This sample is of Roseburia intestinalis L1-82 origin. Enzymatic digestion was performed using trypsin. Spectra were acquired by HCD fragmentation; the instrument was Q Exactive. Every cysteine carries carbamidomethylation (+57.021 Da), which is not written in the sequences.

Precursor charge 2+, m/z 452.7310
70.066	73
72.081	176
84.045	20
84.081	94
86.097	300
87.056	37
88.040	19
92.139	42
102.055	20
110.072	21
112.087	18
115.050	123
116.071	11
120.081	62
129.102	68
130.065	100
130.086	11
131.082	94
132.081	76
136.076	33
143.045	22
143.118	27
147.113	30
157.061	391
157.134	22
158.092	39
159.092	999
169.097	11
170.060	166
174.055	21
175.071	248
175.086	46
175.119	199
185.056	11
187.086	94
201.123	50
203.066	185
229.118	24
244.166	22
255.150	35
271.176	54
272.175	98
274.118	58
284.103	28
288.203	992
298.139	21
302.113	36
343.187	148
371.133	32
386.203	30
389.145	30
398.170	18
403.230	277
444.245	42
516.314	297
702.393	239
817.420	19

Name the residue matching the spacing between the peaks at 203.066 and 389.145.
The interval measures 186.079 and matches tryptophan (W), residue mass 186.079.

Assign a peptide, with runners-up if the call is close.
{"SDWIDLR": "near certain"}

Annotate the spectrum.
immonium W 159.092, y2 288.203, immonium L/I 86.097, y4 516.314, y3 403.230, a2 175.071, y5 702.393, y1 175.119, b2 203.066, y5-NH3(2+) 343.187, int. DW-CO 274.118, y2-NH3 271.176, int. ID-CO 201.123, y1-NH3 158.092, int. DW 302.113, b3-H2O 371.133, y3-NH3 386.203, b3 389.145, int. ID 229.118, y6 817.420, immonium D 88.040, immonium R-NH3 112.087, b2-H2O 185.056

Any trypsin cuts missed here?
It has none.

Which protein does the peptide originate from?
dUTP diphosphatase (dut, C7GGC8), residues 25 to 31.

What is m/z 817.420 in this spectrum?
The ion y6 gives the peak at m/z 817.420; it corresponds to the last 6 residues (DWIDLR), charge 1+.

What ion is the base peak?
m/z 159.092 is labelled immonium W, which refers to the immonium ion of tryptophan.